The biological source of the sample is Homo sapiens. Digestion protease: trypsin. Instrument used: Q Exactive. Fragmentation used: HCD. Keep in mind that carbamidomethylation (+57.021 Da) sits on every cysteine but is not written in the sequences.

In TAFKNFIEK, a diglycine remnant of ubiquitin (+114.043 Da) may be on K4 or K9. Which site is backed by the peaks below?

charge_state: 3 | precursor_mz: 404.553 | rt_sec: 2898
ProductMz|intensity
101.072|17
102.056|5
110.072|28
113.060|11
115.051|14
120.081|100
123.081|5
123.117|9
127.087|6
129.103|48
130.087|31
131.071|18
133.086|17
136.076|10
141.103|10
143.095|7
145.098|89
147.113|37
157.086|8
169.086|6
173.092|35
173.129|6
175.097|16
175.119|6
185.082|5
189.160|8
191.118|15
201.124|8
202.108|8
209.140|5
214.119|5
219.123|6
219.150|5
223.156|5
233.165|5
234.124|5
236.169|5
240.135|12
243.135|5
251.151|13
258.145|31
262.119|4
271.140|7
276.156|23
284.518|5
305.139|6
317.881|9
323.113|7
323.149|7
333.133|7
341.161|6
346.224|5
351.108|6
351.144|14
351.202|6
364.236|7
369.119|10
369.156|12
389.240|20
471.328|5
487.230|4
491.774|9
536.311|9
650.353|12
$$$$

The signal assigned to y1 at 147.113, y2 at 276.156 and y3 at 389.240 is compatible with K4 and not with K9. Localized to K4: TAFK[GG]NFIEK.

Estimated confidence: 0.99
Peak annotations: 147.113 y1 +K, 276.156 y2 +E, 389.240 y3 +I, 536.311 y4 +F, 650.353 y5 +N, 173.092 b2 +TA, 129.103 y1-18, 130.087 y1-17, 258.145 y2-18, 145.098 a2, 234.124 int(NF-28), 243.135 int(IE), 262.119 int(NF), 102.056 immonium E, 120.081 immonium F